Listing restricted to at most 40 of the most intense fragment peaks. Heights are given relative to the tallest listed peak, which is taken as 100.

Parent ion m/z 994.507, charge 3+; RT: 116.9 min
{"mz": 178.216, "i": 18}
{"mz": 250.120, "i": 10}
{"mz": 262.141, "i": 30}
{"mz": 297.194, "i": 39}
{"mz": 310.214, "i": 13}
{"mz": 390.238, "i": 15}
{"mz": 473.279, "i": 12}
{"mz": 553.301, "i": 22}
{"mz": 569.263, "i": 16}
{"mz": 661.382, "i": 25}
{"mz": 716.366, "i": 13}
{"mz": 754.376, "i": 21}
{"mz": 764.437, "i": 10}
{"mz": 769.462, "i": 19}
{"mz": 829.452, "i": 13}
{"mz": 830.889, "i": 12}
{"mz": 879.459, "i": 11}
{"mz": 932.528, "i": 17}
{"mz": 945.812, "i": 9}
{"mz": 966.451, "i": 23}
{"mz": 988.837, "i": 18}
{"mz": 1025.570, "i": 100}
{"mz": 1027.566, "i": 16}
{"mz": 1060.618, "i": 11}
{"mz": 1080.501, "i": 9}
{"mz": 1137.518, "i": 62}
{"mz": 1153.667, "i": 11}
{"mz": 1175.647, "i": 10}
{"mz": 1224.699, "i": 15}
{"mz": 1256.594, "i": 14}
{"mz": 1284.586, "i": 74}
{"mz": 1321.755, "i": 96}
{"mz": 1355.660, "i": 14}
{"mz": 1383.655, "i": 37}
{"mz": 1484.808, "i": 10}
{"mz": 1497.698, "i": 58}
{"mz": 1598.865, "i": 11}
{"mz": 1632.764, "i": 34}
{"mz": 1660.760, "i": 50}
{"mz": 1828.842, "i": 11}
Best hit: C[Pyro-carbamidomethyl]PFPLRPDNGFVNYPAKPVLYYKDK
Chance of being right: 65%
Observed mass: 2980.499 Da
Ions assigned: 262.14: y2 | 390.24: y3 | 553.30: y4 | 716.37: y5 | 829.45: y6 | 1025.57: y8 | 1153.67: y9 | 1224.70: y10 | 1321.76: y11 | 661.38: y11^2 | 1484.81: y12 | 1598.87: y13 | 754.38: b6 | 966.45: b8 | 1080.50: b9 | 1137.52: b10 | 569.26: b10^2 | 1284.59: b11 | 1383.66: b12 | 1497.70: b13 | 1660.76: b14 | 830.89: b14^2 | 1828.84: b16 | 1256.59: a11 | 1355.66: a12 | 1632.76: a14 | 988.84: prec-17^3 | 297.19: int PAK | 310.21: int PVL | 473.28: int PVLY | 764.44: int PVLYYK

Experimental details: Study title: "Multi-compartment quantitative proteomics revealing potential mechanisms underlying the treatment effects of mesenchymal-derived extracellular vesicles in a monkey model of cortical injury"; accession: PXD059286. The sample analysed here came from Macaca mulatta. The protease used was trypsin. Note that the data were acquired on Orbitrap Fusion Lumos with HCD fragmentation.